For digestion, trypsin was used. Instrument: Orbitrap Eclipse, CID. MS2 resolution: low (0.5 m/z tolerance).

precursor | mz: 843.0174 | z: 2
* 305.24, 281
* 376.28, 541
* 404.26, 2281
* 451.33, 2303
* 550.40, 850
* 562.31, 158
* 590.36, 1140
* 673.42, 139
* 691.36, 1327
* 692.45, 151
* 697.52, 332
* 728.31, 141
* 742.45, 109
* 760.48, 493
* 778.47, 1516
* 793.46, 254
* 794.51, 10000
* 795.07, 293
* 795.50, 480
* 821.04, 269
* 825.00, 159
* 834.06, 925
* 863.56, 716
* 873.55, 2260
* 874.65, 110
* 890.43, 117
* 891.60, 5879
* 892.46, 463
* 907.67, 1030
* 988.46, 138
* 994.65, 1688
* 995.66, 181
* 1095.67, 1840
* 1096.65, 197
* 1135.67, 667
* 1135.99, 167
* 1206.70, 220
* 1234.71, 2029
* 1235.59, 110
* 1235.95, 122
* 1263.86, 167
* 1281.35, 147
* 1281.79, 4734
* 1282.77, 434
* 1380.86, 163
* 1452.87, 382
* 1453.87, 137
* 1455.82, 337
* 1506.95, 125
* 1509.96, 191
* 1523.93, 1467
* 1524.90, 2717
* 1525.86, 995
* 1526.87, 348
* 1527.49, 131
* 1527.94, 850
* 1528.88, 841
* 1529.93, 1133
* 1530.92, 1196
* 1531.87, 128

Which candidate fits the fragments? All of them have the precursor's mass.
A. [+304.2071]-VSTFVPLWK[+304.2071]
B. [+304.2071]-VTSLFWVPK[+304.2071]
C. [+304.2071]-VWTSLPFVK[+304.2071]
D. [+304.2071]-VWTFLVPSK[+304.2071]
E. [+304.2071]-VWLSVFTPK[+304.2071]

Pick C, [+304.2071]-VWTSLPFVK[+304.2071]. Match counts for b and y ions: 4 for A, 5 for B, 16 for C, 8 for D and 6 for E.

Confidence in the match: very strong, 99%
Peak labels: 451.33 -> y1; 550.40 -> y2; 697.52 -> y3; 794.51 -> y4; 907.67 -> y5; 994.65 -> y6; 1095.67 -> y7; 1281.79 -> y8; 404.26 -> b1; 590.36 -> b2; 691.36 -> b3; 778.47 -> b4; 891.60 -> b5; 1135.67 -> b7; 1234.71 -> b8; 673.42 -> b3-H2O; 760.48 -> b4-H2O; 873.55 -> b5-H2O; 376.28 -> a1; 863.56 -> a5; 1206.70 -> a8; 834.06 -> p-H2O++; 692.45 -> b3 isotope; 874.65 -> b5-H2O isotope; 892.46 -> b5 isotope; 995.66 -> y6 isotope; 1096.65 -> y7 isotope; 1235.59 -> b8 isotope; 1282.77 -> y8 isotope